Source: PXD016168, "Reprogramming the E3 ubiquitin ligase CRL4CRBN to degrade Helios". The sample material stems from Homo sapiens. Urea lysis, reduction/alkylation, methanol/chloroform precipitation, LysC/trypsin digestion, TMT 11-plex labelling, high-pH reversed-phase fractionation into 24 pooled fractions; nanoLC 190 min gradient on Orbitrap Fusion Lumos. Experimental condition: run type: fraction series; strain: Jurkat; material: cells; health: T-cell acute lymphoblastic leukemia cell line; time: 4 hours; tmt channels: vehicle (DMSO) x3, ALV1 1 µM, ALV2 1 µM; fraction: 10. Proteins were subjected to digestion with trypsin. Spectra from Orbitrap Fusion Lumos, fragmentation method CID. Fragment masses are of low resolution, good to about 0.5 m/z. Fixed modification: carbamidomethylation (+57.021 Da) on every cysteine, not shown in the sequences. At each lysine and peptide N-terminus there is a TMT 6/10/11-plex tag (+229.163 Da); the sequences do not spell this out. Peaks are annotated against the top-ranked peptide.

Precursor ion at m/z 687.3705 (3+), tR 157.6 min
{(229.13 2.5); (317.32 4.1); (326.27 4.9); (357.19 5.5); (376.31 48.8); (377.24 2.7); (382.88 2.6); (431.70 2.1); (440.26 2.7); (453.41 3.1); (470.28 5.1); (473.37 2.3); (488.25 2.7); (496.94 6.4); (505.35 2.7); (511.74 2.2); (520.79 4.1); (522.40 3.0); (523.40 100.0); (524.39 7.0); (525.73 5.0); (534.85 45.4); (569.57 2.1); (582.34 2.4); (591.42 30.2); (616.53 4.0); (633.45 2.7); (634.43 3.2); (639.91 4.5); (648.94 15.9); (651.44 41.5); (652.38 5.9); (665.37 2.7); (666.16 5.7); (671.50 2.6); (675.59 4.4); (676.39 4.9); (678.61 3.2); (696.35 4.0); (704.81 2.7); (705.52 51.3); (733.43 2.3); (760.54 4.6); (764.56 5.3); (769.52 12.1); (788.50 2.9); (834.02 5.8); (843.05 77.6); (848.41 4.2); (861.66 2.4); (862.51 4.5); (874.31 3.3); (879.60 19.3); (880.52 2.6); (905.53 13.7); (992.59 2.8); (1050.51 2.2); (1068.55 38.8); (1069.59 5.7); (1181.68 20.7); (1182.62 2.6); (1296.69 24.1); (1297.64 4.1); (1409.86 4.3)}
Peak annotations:
- y3++, 326.27
- y1, 376.31
- y1 M+1, 377.24
- y4++, 382.88
- b7++, 453.41
- y6++, 496.94
- y2-H2O, 505.35
- y2, 523.40
- y2 M+1, 524.39
- b8++, 534.85
- b9-H2O++, 582.34
- b9++, 591.42
- y3-H2O, 633.45
- y3-NH3, 634.43
- b10-H2O++, 639.91
- b10++, 648.94
- y3, 651.44
- y3 M+1, 652.38
- b11++, 705.52
- b5, 733.43
- y4, 764.56
- b12++, 769.52
- b13-H2O++, 834.02
- b13++, 843.05
- b6, 848.41
- y5-H2O, 861.66
- y5-NH3, 862.51
- y5, 879.60
- y5 M+1, 880.52
- b7, 905.53
- y6, 992.59
- b8-H2O, 1050.51
- b8, 1068.55
- b8 M+1, 1069.59
- b9, 1181.68
- b9 M+1, 1182.62
- b10, 1296.69
- b10 M+1, 1297.64
- b11, 1409.86
Likeliest peptide: LSSTDDGYIDLQFK, probability 99%
Modifications: only the fixed ones | Molecular formula: C87[13C]8H148N18[15N]2O30 | Monoisotopic mass: 2059.0879 Da | Precursor error: +0.8 ppm | Explained intensity: 88% | Bond coverage: 9 of 13 | Precursor neutral mass: 2059.090 Da | Order not shown by the fragments: L1-D5